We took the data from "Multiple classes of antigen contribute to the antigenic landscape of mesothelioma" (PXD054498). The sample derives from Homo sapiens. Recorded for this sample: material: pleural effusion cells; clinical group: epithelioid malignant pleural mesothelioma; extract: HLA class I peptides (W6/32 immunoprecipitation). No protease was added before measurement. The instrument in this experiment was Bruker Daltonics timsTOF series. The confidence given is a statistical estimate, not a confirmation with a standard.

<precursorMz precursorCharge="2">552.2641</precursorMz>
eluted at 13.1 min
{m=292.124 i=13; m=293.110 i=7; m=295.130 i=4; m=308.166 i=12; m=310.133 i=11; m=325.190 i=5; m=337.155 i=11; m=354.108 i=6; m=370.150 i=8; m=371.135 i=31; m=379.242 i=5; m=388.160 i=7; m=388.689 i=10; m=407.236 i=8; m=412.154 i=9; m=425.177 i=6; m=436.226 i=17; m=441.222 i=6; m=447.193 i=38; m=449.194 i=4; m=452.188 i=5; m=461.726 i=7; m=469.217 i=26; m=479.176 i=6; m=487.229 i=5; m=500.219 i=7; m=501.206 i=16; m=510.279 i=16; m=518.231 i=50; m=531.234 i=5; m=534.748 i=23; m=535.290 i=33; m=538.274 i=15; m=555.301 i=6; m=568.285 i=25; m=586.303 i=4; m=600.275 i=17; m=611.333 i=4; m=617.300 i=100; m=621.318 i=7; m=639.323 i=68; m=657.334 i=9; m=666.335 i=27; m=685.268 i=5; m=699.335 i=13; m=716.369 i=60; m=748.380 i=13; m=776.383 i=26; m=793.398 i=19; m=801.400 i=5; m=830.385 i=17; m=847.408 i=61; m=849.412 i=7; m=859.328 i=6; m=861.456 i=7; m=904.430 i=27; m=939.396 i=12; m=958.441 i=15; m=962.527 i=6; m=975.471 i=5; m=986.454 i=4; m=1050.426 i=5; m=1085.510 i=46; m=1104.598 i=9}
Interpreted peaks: y2 310.133 | y3 447.193 | y4 518.231 | y5 617.300 | y6 716.369 | y7 847.408 | y8 975.471 | b3 388.160 | b4 487.229 | b5 586.303 | b6 657.334 | b8^2 461.726 | y2-H2O 292.124 | y2-NH3 293.110 | y4-H2O 500.219 | y4-NH3 501.206 | y5-NH3 600.275 | y6-NH3 699.335 | y7-NH3 830.385 | y8-NH3 958.441 | b3-H2O 370.150 | b3-NH3 371.135 | b4-H2O 469.217 | b5-H2O 568.285 | b6-H2O 639.323 | b7-H2O 776.383 | b7-H2O^2 388.689 | b8-H2O 904.430 | int(VAH) 308.166 | int(AHQ) 337.155 | int(VVAH) 407.236 | int(VAHQ) 436.226
Ranked matches: {"QQMVVAHQY": "99%"}
Formula: C48H74N14O14S | Calculated mass: 1102.5230 Da | Error: -8.4 ppm | Share of listed intensity explained: 69% | Protein match: Tensin-3 (TNS3, Q68CZ2) | Order taken from the database: none